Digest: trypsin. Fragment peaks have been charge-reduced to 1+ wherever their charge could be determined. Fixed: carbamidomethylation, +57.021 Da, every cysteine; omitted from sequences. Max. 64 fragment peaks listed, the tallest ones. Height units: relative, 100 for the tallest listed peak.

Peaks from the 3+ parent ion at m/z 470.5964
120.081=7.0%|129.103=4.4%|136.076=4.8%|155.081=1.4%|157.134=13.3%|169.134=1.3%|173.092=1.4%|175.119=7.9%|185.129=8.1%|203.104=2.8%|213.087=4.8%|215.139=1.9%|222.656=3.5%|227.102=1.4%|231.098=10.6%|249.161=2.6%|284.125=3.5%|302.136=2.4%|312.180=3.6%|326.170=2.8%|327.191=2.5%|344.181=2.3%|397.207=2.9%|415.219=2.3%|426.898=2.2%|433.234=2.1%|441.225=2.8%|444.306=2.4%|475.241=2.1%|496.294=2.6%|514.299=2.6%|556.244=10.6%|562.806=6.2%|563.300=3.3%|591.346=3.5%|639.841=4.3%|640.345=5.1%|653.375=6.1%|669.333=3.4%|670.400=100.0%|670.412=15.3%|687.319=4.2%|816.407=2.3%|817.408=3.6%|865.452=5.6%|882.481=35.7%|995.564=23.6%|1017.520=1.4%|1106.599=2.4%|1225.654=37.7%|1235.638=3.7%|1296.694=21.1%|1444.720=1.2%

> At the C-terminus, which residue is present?
Arginine, written R.

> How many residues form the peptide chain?
The peptide has 12 residues.

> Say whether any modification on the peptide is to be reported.
The answer is no.

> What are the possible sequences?
1) LATELPDPELRR (confidence 99%)

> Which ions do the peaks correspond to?
155.08 [internal AT-H2O] | 157.13 [a2] | 173.09 [internal AT] | 175.12 [y1] | 185.13 [b2] | 203.10 [internal TE-CO] | 213.09 [internal PD] | 222.66 [y3++] | 227.10 [internal PE] | 231.10 [internal TE] | 284.13 [internal ATE-H2O] | 302.14 [internal ATE] | 326.17 [internal LPD] | 327.19 [y5-NH3++] | 344.18 [internal TEL] | 397.21 [b4-H2O] | 415.22 [b4] | 433.23 [y7-NH3++] | 444.31 [y3] | 562.81 [y9++] | 639.84 [y11-H2O++] | 640.35 [y11-H2O++ 13C] | 653.38 [y5-NH3] | 670.40 [y5] | 865.45 [y7-NH3] | 882.48 [y7] | 995.56 [y8] | 1106.60 [y9-H2O] | 1225.65 [y10] | 1296.69 [y11]

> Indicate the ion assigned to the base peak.
It is y5 at m/z 670.400: the last 5 residues (PELRR), charge 1+.